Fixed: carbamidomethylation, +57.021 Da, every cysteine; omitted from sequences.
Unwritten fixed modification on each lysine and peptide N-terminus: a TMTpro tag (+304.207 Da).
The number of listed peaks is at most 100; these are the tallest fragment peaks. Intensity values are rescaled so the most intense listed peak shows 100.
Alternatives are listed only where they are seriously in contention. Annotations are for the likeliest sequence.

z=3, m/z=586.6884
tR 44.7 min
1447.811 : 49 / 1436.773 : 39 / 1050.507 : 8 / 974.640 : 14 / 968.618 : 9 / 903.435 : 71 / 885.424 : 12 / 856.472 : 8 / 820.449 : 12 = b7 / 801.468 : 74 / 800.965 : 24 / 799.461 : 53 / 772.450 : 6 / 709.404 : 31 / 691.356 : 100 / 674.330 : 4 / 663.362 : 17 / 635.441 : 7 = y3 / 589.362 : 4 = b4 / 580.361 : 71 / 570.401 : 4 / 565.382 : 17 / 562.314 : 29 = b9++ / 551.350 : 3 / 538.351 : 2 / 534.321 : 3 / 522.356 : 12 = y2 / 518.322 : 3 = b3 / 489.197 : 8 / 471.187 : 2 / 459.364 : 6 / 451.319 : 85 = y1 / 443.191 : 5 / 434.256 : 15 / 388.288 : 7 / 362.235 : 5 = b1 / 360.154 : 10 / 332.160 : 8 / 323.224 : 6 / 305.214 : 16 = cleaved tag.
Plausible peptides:
#1 GVGASGSFRLAK (confidence 0.99)
Modifications: only the fixed ones
Elemental formula: C66[13C]14H134N18[15N]4O21
Monoisotopic mass: 1757.0445 Da
Error: -0.6 ppm
Share of listed intensity explained: 20%
Backbone bonds with an ion: 7 of 11
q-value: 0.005
Precursor neutral mass: 1757.043 Da

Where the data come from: The analysed material came from Homo sapiens. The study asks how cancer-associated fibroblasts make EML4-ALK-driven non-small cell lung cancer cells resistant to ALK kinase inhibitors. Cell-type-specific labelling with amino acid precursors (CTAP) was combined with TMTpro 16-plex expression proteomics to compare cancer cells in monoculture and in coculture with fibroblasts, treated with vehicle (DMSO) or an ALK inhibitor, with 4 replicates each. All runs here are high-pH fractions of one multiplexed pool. Sample conditions: run type: fraction series; extract: whole proteome (no phospho-enrichment); tmt channels: vehicle (DMSO) or ALK inhibitor (AL1), monoculture or coculture with fibroblasts, 4 replicates each; fraction: 01. The digesting enzyme was trypsin. The instrument in this experiment was Q Exactive.